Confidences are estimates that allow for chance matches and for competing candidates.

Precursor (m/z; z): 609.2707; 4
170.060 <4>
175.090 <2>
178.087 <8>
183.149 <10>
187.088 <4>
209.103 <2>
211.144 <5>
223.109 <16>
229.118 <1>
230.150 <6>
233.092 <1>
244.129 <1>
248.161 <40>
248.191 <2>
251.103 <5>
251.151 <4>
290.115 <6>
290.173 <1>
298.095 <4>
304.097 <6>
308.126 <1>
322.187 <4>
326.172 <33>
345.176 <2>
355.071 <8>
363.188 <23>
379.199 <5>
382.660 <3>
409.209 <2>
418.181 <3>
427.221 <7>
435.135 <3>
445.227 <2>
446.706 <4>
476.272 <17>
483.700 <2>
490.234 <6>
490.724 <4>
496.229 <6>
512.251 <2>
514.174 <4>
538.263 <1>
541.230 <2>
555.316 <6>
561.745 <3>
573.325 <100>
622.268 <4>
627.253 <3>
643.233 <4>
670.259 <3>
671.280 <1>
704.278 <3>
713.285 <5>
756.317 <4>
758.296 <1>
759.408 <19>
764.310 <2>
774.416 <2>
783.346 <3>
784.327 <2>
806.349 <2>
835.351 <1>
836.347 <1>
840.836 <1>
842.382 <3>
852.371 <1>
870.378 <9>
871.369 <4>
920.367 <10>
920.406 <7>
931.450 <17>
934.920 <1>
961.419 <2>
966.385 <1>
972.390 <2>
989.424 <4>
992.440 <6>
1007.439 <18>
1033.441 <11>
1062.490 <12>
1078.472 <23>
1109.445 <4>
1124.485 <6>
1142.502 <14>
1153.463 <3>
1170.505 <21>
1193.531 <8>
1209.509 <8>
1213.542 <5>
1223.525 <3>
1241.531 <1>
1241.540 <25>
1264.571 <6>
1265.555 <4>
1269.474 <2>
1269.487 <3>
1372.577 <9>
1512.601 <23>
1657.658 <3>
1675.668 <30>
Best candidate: YSGVC(+57.02)HTDLHAMMGDWPLDTK
ID confidence: 99%
Other contenders: none
Mods: carbamidomethylation on C5 | Molecular formula: C105H156N28O33S3 | Calculated monoisotopic mass: 2433.0552 Da | Intensity explained: 67% | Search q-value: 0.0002 | Protein: alcohol dehydrogenase (BJF96_g4110, A0A2J8CIU0) | Position in protein: 42-62 | Observed mass: 2433.054 Da
Peak labels: 183.149 [internal PL-CO] | 209.103 [internal HA] | 211.144 [internal PL] | 223.109 [a2] | 229.118 [internal DL] | 230.150 [y2-H2O] | 233.092 [b2-H2O] | 244.129 [internal SGV] | 248.161 [y2] | 251.103 [b2] | 251.151 [internal LH] | 290.115 [b3-H2O] | 298.095 [internal C(+57.02)H] | 304.097 [internal MGD] | 308.126 [b3] | 322.187 [internal LHA] | 326.172 [internal PLD] | 345.176 [y3-H2O] | 363.188 [y3] | 427.221 [internal PLDT] | 435.135 [internal MMGD] | 476.272 [y4] | 512.251 [internal DWPL] | 514.174 [internal C(+57.02)HTD] | 555.316 [y5-H2O] | 573.325 [y5] | 704.278 [b6] | 759.408 [y6] | 920.367 [b8] | 931.450 [y8] | 1033.441 [b9] | 1062.490 [y9] | 1142.502 [a10] | 1170.505 [b10] | 1193.531 [y10] | 1213.542 [a11] | 1223.525 [b11-H2O] | 1241.540 [b11] | 1264.571 [y11] | 1372.577 [b12] | 1657.658 [b15-H2O] | 1675.668 [b15]

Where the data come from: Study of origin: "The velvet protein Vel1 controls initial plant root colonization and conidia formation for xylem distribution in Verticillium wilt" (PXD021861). Sample: Verticillium dahliae JR2. Conditions of this sample: strain: JR2; material: mycelium; medium: potato dextrose medium; time: 72 h growth; extract: GFP-Trap affinity pull-down. Digestion was done with trypsin. Spectrometer: Q Exactive HF. These are deconvoluted peaks, so an ion of higher charge, the precursor included, can appear at its 1+ m/z.